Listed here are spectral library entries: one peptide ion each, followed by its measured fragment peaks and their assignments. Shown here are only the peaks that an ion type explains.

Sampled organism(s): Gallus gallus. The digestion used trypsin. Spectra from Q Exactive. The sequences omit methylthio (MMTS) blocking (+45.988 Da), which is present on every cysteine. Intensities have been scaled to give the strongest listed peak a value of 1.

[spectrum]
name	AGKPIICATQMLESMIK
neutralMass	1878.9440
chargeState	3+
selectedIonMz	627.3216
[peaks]
pk 101.073 0.44 <a2>
pk 104.053 0.47 <imm M>
pk 120.081 0.16 <b3-H2O++>
pk 183.148 0.51 <int. PI-CO>
pk 186.122 0.44 <int. GK>
pk 211.143 0.60 <int. PI>
pk 221.042 0.11 <int. CA>
pk 230.114 0.30 <int. TQ>
pk 245.132 0.14 <int. ML>
pk 257.161 0.16 <b3>
pk 324.229 0.27 <int. PII>
pk 348.123 0.15 <int. ESM>
pk 365.193 0.09 <b7++>
pk 374.172 0.12 <int. MLE>
pk 391.238 0.18 <y3>
pk 400.711 0.09 <b8++>
pk 461.206 0.19 <int. MLES>
pk 467.298 0.46 <b5>
pk 473.226 0.14 <int. PIIC>
pk 478.269 0.60 <y4>
pk 481.246 0.19 <y8-H2O++>
pk 506.258 0.10 <b10-H2O++>
pk 544.262 0.15 <int. PIICA>
pk 552.384 0.09 <a6>
pk 580.382 0.85 <b6>
pk 589.296 0.18 <y5-H2O>
pk 607.312 0.66 <y5>
pk 720.397 1.00 <y6>
pk 729.380 0.53 <b7>
pk 800.416 0.43 <b8>
pk 851.437 0.96 <y7>
pk 883.454 0.15 <b9-H2O>
pk 901.467 0.12 <b9>
pk 962.470 0.38 <y8-NH3>
pk 979.495 0.27 <y8>
pk 1029.518 0.18 <b10>
pk 1080.544 0.17 <y9>
Match probability: 99%